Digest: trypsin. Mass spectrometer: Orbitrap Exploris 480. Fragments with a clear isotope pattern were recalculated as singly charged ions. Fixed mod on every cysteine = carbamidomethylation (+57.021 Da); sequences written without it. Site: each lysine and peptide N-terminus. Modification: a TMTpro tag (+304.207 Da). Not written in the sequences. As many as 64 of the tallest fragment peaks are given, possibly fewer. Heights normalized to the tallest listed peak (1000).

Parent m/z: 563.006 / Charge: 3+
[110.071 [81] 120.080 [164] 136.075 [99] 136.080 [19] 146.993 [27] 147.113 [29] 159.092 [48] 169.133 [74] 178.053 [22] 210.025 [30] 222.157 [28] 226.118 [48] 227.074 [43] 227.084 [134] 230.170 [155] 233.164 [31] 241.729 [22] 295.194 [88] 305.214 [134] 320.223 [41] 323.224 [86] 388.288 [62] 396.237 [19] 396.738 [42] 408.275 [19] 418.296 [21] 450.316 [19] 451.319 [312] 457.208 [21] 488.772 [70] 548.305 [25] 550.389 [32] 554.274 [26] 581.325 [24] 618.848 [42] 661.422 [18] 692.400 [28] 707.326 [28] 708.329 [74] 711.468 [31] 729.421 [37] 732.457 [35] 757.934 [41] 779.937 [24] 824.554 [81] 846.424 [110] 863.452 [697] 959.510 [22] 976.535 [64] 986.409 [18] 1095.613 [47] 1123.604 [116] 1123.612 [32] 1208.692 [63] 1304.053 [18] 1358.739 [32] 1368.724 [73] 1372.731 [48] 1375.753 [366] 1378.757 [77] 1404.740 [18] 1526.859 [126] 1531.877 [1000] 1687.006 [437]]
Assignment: REGTDLFLK
Assignment confidence: 90%
Intensity explained: 41%
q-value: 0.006
Measured neutral mass: 1685.996 Da
Ions assigned:
863.452 → b5
1687.006 → p
451.319 → y1
120.080 → Imm-F
305.214 → cleaved tag
1123.604 → b7
846.424 → b5-NH3
824.554 → y4
488.772 → b6²⁺
976.535 → b6
1208.692 → y8-H2O
1095.613 → a7
618.848 → b8²⁺
711.468 → y3
959.510 → b6-NH3